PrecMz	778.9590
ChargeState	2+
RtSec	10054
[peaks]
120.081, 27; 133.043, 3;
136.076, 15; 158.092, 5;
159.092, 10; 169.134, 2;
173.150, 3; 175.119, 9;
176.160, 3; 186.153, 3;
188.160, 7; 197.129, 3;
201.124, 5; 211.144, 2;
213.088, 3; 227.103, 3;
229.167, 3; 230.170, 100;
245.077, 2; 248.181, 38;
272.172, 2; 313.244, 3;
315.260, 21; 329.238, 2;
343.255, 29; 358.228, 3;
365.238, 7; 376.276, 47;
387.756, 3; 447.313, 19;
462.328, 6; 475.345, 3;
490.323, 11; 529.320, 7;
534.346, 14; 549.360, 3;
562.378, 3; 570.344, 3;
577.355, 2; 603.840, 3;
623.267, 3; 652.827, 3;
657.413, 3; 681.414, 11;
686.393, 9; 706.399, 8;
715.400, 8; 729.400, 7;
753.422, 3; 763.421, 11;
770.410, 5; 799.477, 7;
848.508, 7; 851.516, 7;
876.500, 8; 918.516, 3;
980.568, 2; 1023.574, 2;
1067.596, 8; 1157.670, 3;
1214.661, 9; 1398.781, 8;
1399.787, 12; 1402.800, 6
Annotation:
ion	m/z
y1	376.276
y2	447.313
y3	534.346
y4	681.414
y6	851.516
y7	980.568
y8	1067.596
y9	1214.661
b1	343.255
b2	490.323
b3	577.355
b4	706.399
b5	763.421
b6	876.500
b7	1023.574
a1	315.260
a2	462.328
a3	549.360
a6	848.508
imm(F)	120.081
tag ion	230.170
Best match: [TMT6plex]-LFSEGLFSAK[TMT6plex] (99%)
PTMs: a TMT 6/10/11-plex tag on the N-terminus and a TMT 6/10/11-plex tag on K10
Chemical formula: C68[13C]8H119N13[15N]2O19
Theoretical neutral mass: 1555.9016 Da
Precursor mass error: +1.2 ppm
Intensity explained: 60%
Backbone bonds with an ion: 9 of 9
From protein: GTPase-activating protein and VPS9 domain-containing protein 1 (GAPVD1, Q14C86)
Position in protein: 184-193
Species: Homo sapiens
Measured neutral mass: 1555.903 Da

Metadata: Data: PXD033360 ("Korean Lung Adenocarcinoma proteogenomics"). The sample is from Homo sapiens. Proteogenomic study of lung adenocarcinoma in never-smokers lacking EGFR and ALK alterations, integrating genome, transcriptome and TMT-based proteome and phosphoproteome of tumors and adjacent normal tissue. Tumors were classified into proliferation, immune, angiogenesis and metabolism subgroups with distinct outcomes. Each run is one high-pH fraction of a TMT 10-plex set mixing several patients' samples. The sample: material: lung tissue; clinical group: never-smoker lung adenocarcinoma without EGFR or ALK alteration; extract: tryptic peptides, high-pH reversed-phase fraction, global proteome; fraction: 24. The peptides result from digestion with trypsin. The mass spectrometer used was Q Exactive, with HCD as the fragmentation method.